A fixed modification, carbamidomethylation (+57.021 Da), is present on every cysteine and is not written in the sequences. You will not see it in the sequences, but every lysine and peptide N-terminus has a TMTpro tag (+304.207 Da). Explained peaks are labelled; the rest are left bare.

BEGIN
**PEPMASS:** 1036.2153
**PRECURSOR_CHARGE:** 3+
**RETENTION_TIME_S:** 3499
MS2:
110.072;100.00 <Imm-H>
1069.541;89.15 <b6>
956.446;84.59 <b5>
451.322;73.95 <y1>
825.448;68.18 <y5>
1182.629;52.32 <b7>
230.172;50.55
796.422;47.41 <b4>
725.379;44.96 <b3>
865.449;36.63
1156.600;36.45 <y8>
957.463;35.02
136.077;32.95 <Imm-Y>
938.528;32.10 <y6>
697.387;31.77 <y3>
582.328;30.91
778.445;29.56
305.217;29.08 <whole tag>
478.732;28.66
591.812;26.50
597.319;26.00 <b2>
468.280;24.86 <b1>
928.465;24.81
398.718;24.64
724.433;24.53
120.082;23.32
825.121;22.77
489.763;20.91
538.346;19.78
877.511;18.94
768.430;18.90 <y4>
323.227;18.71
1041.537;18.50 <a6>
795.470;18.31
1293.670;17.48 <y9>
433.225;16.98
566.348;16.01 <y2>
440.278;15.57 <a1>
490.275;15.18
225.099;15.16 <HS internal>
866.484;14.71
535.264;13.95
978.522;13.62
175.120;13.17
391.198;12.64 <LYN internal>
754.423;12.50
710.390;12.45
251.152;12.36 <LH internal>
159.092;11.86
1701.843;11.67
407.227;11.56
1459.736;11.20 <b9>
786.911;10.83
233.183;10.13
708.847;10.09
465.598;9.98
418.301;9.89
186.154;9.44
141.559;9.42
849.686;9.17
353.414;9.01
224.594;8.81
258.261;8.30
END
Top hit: YEQACILYNLGALHSMLGAMDK
Match probability: 0.99
PTMs: only the fixed ones | Theoretical neutral mass: 3105.5947 Da | Error: +9.5 ppm | Bonds covered: 16 of 21 | Protein: Tyrosine-protein phosphatase non-receptor type 23 (Ptpn23, Q6PB44) | Protein's organism: Mus musculus | Observed mass: 3105.624 Da | Order taken from the database: Y8-N9, L10-L13, S15-M16

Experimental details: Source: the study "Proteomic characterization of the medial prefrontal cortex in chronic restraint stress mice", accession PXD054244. Origin (species): Mus musculus. Conditions of this sample: material: medial prefrontal cortex. Protease for the digest: trypsin. MS used: Orbitrap Fusion Lumos.